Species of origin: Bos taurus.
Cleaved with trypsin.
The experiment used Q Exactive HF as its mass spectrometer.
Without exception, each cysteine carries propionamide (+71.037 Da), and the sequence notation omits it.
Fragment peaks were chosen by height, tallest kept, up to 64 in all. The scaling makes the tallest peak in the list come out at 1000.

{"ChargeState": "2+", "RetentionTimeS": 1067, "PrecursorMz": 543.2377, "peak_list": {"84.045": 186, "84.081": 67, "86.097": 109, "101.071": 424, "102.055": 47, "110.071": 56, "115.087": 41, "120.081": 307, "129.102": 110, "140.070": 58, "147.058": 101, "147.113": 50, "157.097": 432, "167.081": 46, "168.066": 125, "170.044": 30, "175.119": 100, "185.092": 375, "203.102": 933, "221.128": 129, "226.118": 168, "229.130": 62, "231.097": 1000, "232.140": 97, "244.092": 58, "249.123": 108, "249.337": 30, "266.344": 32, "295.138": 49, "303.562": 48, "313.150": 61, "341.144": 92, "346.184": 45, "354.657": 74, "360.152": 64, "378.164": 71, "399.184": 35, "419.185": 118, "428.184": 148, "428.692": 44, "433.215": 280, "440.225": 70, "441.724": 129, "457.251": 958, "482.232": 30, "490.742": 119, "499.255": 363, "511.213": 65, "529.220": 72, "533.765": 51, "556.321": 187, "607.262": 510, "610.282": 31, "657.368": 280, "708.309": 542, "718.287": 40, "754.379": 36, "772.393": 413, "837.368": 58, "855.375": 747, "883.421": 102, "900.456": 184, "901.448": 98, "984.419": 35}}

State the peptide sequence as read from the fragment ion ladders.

Precursor: m/z 543.2377; charge: 2+; neutral mass: 1084.461 Da.

Reading from the C-terminal end, the y series starts at water plus a proton (19.018):
y1 175.119: +156.101 = R
y2 232.140: +57.021 = G
y3 346.184: +114.044 = N
y4 433.215: +87.031 = S
y5 607.262: +174.047 = C(+71.04)
y6 708.309: +101.047 = T
y7 855.375: +147.066 = F
y8 984.419: +129.044 = E
Gap from the last y ion to MH+: 101.05 = T

b series, N-terminal residue first, counted from a proton (1.007):
b2 231.097: +230.090 = perhaps E + T, or M + V (order unknown)
b3 378.164: +147.067 = F

Matched to TEFTCSNGR, 1084.461 Da calc.

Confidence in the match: 99%
Labelled peaks: 175.119 y1; 232.140 y2; 346.184 y3; 433.215 y4; 607.262 y5; 708.309 y6; 354.657 y6(2+); 855.375 y7; 984.419 y8; 231.097 b2; 378.164 b3; 837.368 y7-H2O; 419.185 y7-H2O(2+); 360.152 b3-H2O; 203.102 a2; 221.128 FT-CO internal; 249.123 FT internal; 84.045 immonium E-H2O; 102.055 immonium E; 120.081 immonium F